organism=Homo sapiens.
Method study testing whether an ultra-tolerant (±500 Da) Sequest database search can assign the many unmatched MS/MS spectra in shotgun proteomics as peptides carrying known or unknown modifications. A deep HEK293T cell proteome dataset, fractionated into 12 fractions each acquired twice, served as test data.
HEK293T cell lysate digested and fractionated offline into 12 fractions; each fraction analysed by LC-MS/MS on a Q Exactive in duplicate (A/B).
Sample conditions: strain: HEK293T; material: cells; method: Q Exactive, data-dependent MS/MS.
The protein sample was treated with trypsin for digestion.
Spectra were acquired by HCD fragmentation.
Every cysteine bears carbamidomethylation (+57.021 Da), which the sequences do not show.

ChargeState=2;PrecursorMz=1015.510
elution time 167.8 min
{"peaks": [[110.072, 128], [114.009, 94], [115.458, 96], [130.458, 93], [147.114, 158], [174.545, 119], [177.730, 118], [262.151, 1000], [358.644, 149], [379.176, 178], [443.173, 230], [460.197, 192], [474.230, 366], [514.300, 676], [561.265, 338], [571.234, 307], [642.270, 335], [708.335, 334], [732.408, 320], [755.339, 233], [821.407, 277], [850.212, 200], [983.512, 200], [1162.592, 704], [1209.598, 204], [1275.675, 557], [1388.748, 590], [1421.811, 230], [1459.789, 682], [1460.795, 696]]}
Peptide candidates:
1) M(+15.99)TGHQALINQVLFSPDSR (confidence 99%)
Mods: oxidation on M1
Calculated mass: 2029.0051 Da
Share of listed intensity explained: 75%
Protein match: Notchless protein homolog 1 (NLE1, Q9NVX2)
Residues: 368-385
Species: Homo sapiens
Neutral mass: 2029.005 Da
Order not fixed by the main ion series: M1-H4, N9-V11, P15-D16, S17-R18
Peak assignments: 110.072 [Imm-H] | 262.151 [y(2)] | 379.176 [b(4)-CH4SO] | 443.173 [b(4)] | 474.230 [y(4)] | 561.265 [y(5)] | 571.234 [b(5)] | 642.270 [b(6)] | 708.335 [y(6)] | 755.339 [b(7)] | 821.407 [y(7)] | 983.512 [parent-CH4SO²⁺] | 1162.592 [y(10)] | 1209.598 [b(11)] | 1275.675 [y(11)] | 1388.748 [y(12)] | 1459.789 [y(13)] | 1460.795 [y(13) isotope]